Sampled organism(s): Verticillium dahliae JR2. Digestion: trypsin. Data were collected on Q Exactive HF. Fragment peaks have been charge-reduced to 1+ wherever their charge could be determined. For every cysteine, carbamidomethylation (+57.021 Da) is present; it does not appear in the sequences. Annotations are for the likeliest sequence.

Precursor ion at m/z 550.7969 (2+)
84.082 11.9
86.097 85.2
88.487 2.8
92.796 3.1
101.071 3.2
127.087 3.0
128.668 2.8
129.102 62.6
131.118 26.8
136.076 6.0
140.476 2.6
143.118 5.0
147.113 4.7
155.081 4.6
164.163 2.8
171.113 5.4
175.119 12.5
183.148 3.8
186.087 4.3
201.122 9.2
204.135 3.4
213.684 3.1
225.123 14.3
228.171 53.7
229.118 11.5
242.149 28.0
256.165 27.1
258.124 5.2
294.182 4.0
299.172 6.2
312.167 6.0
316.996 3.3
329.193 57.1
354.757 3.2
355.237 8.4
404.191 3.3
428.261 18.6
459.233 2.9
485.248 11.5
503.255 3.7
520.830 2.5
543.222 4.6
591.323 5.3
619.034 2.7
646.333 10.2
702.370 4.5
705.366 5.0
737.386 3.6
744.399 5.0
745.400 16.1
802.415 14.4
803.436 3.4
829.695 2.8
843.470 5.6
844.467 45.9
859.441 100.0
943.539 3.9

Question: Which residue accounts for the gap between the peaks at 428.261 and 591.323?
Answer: The spacing comes out at 163.062. That corresponds to tyrosine (Y), residue mass 163.063.

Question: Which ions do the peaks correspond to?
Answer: 175.119 y1 +R | 329.193 y3 +PG | 428.261 y4 +V | 591.323 y5 +Y | 705.366 y6 +N | 802.415 y7 +P | 859.441 y8 +G | 242.149 b2 +IQ | 299.172 b3 +G | 312.167 y3-NH3 | 225.123 b2-NH3 | 127.087 int(GP-CO) | 155.081 int(GP) | 186.087 int(QG) | 86.097 immonium L/I | 101.071 immonium Q | 136.076 immonium Y

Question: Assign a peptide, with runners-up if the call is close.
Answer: IQGPNYVPGR (firm, 99%)